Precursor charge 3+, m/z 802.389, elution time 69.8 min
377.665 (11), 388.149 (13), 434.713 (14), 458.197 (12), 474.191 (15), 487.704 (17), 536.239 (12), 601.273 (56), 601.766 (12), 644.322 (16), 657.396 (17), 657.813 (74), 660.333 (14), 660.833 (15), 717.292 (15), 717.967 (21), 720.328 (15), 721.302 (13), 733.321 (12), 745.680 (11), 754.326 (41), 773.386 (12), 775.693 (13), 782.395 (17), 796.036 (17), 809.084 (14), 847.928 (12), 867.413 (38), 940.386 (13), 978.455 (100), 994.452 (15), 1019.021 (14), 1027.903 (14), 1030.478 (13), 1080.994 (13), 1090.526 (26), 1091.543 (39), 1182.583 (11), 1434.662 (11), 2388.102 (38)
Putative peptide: M(ox)HGINGQLYGNLLGLNM(ox)EVGDK, probability 90%
Cleavages seen: 6 of 21
Measured neutral mass: 2404.145 Da
Residues the ladder does not order: M1-Q7, G10-N11, G14-K22
Identified fragments:
377.67: b_7++
601.27: b_11++
657.81: b_12++
754.33: b_7+
847.93: b_16-NH3++
867.41: b_8+
978.46: y_9+
1030.48: b_9+
1091.54: y_10+

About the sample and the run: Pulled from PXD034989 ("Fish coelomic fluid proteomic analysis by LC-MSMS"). For digestion, trypsin was used. Data were collected on timsTOF Pro.